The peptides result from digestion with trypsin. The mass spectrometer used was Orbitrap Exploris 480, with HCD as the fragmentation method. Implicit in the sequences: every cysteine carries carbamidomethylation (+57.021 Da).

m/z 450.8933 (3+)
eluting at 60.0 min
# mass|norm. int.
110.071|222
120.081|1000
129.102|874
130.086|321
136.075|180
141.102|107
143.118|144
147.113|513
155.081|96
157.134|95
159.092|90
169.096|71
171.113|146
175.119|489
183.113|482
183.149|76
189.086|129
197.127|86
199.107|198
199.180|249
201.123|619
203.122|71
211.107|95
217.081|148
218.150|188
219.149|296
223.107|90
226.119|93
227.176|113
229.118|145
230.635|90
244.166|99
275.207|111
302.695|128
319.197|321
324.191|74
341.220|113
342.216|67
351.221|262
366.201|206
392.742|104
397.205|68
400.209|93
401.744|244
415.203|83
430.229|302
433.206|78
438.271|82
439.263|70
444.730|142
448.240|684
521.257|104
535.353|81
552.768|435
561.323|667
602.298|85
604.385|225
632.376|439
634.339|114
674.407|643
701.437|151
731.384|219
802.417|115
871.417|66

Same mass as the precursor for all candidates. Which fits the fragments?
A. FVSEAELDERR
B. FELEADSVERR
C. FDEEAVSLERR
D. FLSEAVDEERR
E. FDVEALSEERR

A. Match counts for b and y ions: 5 for A, 3 for B, 3 for C, 3 for D and 3 for E.

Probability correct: 99%
Ions assigned:
175.119: y1
230.635: y3++
444.730: y7++
552.768: y9++
602.298: y10++
400.209: y6-H2O++
219.149: a2
120.081: F immonium